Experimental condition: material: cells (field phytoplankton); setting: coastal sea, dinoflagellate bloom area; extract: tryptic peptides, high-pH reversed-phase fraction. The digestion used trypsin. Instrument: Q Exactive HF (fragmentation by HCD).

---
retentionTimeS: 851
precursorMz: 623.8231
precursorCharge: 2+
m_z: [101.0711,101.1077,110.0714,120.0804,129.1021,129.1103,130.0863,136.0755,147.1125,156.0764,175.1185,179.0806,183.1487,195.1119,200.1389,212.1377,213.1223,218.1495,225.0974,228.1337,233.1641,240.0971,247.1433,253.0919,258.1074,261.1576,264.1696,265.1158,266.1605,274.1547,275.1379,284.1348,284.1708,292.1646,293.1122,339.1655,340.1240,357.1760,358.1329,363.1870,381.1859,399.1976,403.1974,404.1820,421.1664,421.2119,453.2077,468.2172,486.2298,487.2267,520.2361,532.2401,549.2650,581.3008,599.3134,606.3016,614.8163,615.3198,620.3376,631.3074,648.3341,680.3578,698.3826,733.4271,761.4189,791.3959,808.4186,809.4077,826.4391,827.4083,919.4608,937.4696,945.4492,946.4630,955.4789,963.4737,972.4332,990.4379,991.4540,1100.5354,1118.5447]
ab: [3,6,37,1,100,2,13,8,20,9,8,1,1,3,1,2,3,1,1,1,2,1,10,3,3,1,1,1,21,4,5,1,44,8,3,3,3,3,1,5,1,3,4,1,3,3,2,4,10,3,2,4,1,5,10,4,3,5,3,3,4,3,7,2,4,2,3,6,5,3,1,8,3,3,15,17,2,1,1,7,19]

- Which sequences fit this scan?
  KYEQVLSDHK
Estimated confidence: 99%

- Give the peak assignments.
  - Q immonium, 101.07
- a1, 101.11
- H immonium, 110.07
- y1-H2O, 129.10
- y1-NH3, 130.09
- Y immonium, 136.08
- y1, 147.11
- int(QV-CO), 200.14
- int(DH-CO), 225.10
- int(QV), 228.13
- int(EQ-H2O), 240.10
- int(DH), 253.09
- int(EQ), 258.11
- a2, 264.17
- int(YE-CO), 265.12
- y2-H2O, 266.16
- b2-H2O, 274.15
- b2-NH3, 275.14
- y2, 284.17
- b2, 292.16
- int(YE), 293.11
- int(EQV-H2O), 339.17
- int(SDH), 340.12
- int(EQV), 357.18
- y3-H2O, 381.19
- y3, 399.20
- b3-H2O, 403.20
- b3-NH3, 404.18
- b3, 421.21
- int(LSDH), 453.21
- y4-H2O, 468.22
- y4, 486.23
- int(YEQV), 520.24
- b4-NH3, 532.24
- b4, 549.27
- y5-H2O, 581.30
- y5, 599.31
- precursor-H2O^2, 614.82
- precursor-H2O^2+i, 615.32
- a5, 620.34
- b5-NH3, 631.31
- b5, 648.33
- y6, 698.38
- a6, 733.43
- b6, 761.42
- y7-NH3, 809.41
- y7, 826.44
- y8-H2O, 937.47
- y8, 955.48
- b8, 963.47
- b9, 1100.54
- y9, 1118.54

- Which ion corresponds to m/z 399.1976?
  The annotation at m/z 399.1976 is y3, which stands for the last 3 residues (DHK), charge 1+.

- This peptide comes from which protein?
  PCI domain-containing protein (PCOR1329_LOCUS64424, A0ABN9W960, Prorocentrum cordatum), residues 227 to 236.

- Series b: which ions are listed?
  b2, b3, b4, b5, b6, b8 and b9.

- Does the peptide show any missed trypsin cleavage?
  Yes: after K1 (1 in all).